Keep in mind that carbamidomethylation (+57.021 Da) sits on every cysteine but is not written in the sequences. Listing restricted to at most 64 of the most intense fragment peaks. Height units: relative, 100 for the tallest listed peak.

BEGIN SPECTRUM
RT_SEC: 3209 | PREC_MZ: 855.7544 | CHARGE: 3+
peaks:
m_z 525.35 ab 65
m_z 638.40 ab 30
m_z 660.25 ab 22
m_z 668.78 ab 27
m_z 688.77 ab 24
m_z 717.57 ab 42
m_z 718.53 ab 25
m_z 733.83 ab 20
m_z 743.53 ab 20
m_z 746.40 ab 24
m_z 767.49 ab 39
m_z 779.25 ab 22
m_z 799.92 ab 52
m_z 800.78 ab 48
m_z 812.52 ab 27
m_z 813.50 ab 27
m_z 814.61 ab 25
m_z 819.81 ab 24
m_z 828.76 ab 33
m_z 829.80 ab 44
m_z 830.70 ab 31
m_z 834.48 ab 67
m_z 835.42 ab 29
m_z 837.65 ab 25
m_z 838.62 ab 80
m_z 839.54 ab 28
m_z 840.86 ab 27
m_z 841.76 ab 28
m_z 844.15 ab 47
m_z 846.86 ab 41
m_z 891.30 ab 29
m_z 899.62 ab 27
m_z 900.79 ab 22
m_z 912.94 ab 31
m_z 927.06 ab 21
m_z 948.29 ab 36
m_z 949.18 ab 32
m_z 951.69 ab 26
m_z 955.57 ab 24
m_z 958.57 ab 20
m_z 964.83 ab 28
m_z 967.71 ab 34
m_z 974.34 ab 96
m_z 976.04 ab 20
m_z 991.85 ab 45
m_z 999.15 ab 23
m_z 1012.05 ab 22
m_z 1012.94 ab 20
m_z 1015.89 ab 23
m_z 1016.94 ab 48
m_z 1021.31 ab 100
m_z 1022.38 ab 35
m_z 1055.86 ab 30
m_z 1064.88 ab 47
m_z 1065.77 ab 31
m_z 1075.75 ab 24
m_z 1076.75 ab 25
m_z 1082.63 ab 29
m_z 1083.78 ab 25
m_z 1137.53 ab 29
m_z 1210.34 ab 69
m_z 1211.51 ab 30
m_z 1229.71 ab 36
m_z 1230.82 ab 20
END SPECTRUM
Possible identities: {"RLGVMGSLGGFGGM(ox)FDLSELSYQK": "50%", "RLGVM(ox)GSLGGFGGMFDLSELSYQK": "45%"}
Peak labels (top candidate): 525.35 y4, 638.40 y5, 767.49 y6, 967.71 y8, 1082.63 y9, 1229.71 y10, 717.57 y12^2, 819.81 y14^2, 1075.75 b11, 668.78 b14^2, 799.92 b16^2, 964.83 b19^2, 1021.31 b20^2, 1064.88 b21^2, 1210.34 b23^2, 955.57 b19-18^2, 1083.78 y9 isotope, 1230.82 y10 isotope

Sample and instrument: organism=Bacillus subtilis subsp. subtilis str. 168. Experimental condition: strain: 168 trp+; material: cells (intracellular proteins); extract: Lys-C digest; method: LTQ Orbitrap Elite, CID. These are CID spectra. Fragments were measured at unit resolution, so match them within 0.5 m/z.